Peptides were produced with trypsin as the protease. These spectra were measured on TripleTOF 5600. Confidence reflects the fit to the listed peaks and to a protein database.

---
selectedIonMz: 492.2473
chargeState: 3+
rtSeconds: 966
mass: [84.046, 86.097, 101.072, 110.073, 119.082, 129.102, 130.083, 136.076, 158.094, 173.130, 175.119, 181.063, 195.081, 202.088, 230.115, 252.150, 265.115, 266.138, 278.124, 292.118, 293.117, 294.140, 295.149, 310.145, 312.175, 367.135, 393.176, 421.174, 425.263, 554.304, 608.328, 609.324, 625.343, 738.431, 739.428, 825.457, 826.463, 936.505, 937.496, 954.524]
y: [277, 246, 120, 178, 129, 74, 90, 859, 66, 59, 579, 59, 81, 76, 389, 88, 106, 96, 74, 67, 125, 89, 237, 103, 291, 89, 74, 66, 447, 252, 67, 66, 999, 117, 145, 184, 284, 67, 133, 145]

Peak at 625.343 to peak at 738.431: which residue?
Observed 113.088, residue mass 113.084, matched to leucine or isoleucine (L/I).

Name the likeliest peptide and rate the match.
TQYEQSLAELHR (confidence 0.99)

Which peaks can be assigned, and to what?
86.097 is L/I immonium, 101.072 is Q immonium, 110.073 is H immonium, 136.076 is Y immonium, 158.094 is y1-NH3, 175.119 is y1, 230.115 is b2, 295.149 is y2-NH3, 312.175 is y2, 393.176 is b3, 421.174 is int(QYE), 425.263 is y3, 554.304 is y4, 625.343 is y5, 738.431 is y6, 825.457 is y7, 936.505 is y8-NH3